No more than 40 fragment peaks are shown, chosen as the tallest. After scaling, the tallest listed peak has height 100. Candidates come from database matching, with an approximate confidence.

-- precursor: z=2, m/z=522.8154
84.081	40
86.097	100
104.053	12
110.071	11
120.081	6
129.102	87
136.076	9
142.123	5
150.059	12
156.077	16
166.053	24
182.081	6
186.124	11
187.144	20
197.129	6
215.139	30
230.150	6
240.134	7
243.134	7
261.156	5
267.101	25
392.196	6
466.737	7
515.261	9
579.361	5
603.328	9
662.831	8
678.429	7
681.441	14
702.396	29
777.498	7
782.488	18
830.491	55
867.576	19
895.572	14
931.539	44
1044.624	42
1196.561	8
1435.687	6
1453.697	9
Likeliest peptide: ITKVRTPVM
Assignment confidence: 99%
Not ruled out: -
Modified residues: none
Chemical formula: C46H85N13O12S
Error: +0.1 ppm
Bonds covered: 5 of 8
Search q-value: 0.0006
Protein: WD repeat-containing protein 43 (WDR43, Q15061)
Protein positions: 389-397
Measured neutral mass: 1043.616 Da
Residues whose order the peaks leave open: R5-V8
What each peak is:
84.081	40 Imm-K-NH3
86.097	100 Imm-L/I
104.053	12 Imm-M
110.071	11 ?
120.081	6 ?
129.102	87 ?
136.076	9 ?
142.123	5 ?
150.059	12 y1
156.077	16 ?
166.053	24 ?
182.081	6 ?
186.124	11 ?
187.144	20 a2
197.129	6 b2-H2O
215.139	30 b2
230.150	6 int(TK)
240.134	7 ?
243.134	7 ?
261.156	5 ?
267.101	25 ?
392.196	6 ?
466.737	7 ?
515.261	9 ?
579.361	5 ?
603.328	9 y5
662.831	8 ?
678.429	7 ?
681.441	14 b6-H2O
702.396	29 y6
777.498	7 ?
782.488	18 ?
830.491	55 y7
867.576	19 a8
895.572	14 b8
931.539	44 y8
1044.624	42 precursor
1196.561	8 ?
1435.687	6 ?
1453.697	9 ?
Probable second peptide in the scan: IEKFEKEAAEMGKG, charge 3, m/z 522.93; its peaks: b2 243.134, y3 261.156, y4 392.196, y11 1196.561, y13 1453.697

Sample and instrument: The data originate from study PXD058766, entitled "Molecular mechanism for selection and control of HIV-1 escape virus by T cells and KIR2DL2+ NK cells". The study covers Homo sapiens and Human immunodeficiency virus 1. Sample conditions: strain: CD4.221-C*12:02; material: B lymphoblastoid cells; treatment: HIV-1 NL4-3 PolV472A infection; genotype: virus Pol V472A mutant; time: 3 days post infection; extract: HLA class I peptides (W6/32 immunoprecipitation); fraction: odd fraction pool. The experiment did not involve protease digestion of the sample. The measurements were made on Q Exactive HF.